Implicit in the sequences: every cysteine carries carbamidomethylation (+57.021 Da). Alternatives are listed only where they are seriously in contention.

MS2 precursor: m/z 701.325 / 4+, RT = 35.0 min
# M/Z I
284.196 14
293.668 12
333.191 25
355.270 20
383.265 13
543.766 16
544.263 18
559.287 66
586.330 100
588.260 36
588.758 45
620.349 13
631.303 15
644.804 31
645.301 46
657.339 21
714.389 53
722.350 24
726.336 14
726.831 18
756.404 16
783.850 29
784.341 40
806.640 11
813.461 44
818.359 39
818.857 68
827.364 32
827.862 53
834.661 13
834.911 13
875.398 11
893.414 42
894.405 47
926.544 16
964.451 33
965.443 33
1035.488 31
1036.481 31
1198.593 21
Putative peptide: VGGANHSHATQDLYDSIAAGNYPEWK as its M+1 isotope (0.35); VGGAN[Deamidated]HSHATQDLYDSIAAGNYPEWK (0.20); VGGANHSHATQ[Deamidated]DLYDSIAAGNYPEWK (0.20); something else (0.25)
Peak annotations for the first candidate:
y2+: 333.191
y4+: 559.287
b12++: 588.260
b12++ M+1: 588.758
b13++: 644.804
b13++ M+1: 645.301
y5+: 722.350
b14++: 726.336
b15++: 783.850
b16-H2O++: 818.359
b16-NH3++: 818.857
b16++: 827.364
b16++ M+1: 827.862
y7-H2O+: 875.398
y7+: 893.414
y8+: 964.451
y9+: 1035.488

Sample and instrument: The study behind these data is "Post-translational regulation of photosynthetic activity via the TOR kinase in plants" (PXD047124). Derived from Nicotiana benthamiana. Experimental condition: material: leaf; treatment: vehicle (DMSO). Protease: trypsin. How were the spectra acquired? On Q Exactive, using HCD.